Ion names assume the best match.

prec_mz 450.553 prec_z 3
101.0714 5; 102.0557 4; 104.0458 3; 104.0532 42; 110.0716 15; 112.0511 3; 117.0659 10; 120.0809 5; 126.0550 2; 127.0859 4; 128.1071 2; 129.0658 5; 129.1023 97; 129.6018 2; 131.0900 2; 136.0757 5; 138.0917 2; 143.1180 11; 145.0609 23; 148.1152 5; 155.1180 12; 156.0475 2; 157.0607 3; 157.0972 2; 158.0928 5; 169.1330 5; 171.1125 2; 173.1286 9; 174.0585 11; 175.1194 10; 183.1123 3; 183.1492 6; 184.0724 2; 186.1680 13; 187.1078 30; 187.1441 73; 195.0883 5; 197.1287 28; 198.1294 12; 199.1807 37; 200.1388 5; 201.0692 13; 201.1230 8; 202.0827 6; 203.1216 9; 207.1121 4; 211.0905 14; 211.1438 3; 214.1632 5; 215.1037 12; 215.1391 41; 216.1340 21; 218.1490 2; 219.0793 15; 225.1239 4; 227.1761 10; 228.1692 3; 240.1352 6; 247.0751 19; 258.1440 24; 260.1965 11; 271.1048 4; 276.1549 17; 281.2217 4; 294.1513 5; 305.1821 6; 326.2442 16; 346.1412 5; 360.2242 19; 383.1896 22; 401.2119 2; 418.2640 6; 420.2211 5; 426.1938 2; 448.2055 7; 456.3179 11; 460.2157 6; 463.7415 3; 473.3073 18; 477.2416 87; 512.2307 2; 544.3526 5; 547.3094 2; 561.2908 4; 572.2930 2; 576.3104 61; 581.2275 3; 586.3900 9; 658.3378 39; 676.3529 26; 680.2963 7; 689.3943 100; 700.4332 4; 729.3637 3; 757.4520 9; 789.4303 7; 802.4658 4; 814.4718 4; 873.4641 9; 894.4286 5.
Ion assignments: imm(E) 102.0557; imm(M) 104.0532; y1-18 129.1023; a2 219.0793; b2 247.0751; y2-18 258.1440; y2 276.1549; b3 346.1412; y4 448.2055; y5 561.2908; y6 658.3378; y8 873.4641
Shortlist:
1) MDVMSKPLGDEK	highly likely, 90%
Calculated mass: 1348.6367 Da | Matched intensity: 22% | Cleavages seen: 7 of 11 | Source protein: Putative ATP-binding protein YdiF (ydiF, O05519) | Residues: 299-310 | Taxon: Bacillus subtilis | Measured neutral mass: 1348.637 Da | Order taken from the database: M1-D2, S5-K6, G9-D10, E11-K12

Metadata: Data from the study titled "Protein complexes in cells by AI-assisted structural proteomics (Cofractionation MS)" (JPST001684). The analysed material came from Bacillus subtilis subsp. subtilis str. 168. Experimental condition: strain: 168. Protein digestion was performed with trypsin. The instrument in this experiment was Q Exactive.